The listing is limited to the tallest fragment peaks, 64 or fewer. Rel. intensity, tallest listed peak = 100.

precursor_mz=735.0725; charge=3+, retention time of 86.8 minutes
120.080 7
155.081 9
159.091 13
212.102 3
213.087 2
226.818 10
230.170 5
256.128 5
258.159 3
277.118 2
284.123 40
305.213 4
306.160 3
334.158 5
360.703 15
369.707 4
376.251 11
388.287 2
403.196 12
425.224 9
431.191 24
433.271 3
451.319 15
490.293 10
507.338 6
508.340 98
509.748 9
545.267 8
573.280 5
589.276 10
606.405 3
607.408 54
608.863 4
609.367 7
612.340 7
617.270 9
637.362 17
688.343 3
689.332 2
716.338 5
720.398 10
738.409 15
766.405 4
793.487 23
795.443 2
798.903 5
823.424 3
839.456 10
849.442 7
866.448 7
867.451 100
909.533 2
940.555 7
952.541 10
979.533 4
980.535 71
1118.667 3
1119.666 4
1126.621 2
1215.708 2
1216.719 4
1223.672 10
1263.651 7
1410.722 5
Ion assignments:
451.319,y1 +K(tmtpro)
508.340,y2 +G
607.408,y3 +V
793.487,y4 +W
940.555,y5 +F
1126.621,y7 +GE
1223.672,y8 +P
612.340,y8^2
376.251,b1 +(tmtpro)-A
433.271,b2 +G
490.293,b3 +G
637.362,b4 +F
738.409,b5 +T
867.451,b6 +E
980.535,b7 +I
1263.651,b10 +PGE
1410.722,b11 +F
720.398,b5-18
849.442,b6-18
609.367,a4
839.456,a6
952.541,a7
155.081,PG internal
277.118,EF internal
284.123,PGE internal
431.191,PGEF internal
617.270,PGEFW internal
716.338,PGEFWV internal
120.080,immonium F
159.091,immonium W
305.213,whole tag
ID: (tmtpro)-AGGFTEIPGEFWVGK(tmtpro) (confident)
Modified residues: a TMTpro tag on the N-terminus and a TMTpro tag on K15
Chemical formula: C92[13C]14H157N19[15N]4O27
Monoisotopic mass: 2202.1970 Da
Precursor mass error: -0.6 ppm
Protein match: Maltoporin (lamB, Q6MNL8)
Location: 137-151
Species: Bdellovibrio bacteriovorus
Observed mass: 2202.196 Da
Residues the ladder does not order: G9-E10

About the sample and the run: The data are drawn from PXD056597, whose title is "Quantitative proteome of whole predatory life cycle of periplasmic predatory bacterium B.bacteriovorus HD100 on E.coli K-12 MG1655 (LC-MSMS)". The sample comes from Bdellovibrio bacteriovorus HD100. Experimental condition: strain: HD100 and K-12 MG1655; material: cell pellet; genotype: wild type; medium: Ca/HEPES buffer. Digestion of the proteins employed trypsin. Instrument = Orbitrap Fusion Lumos.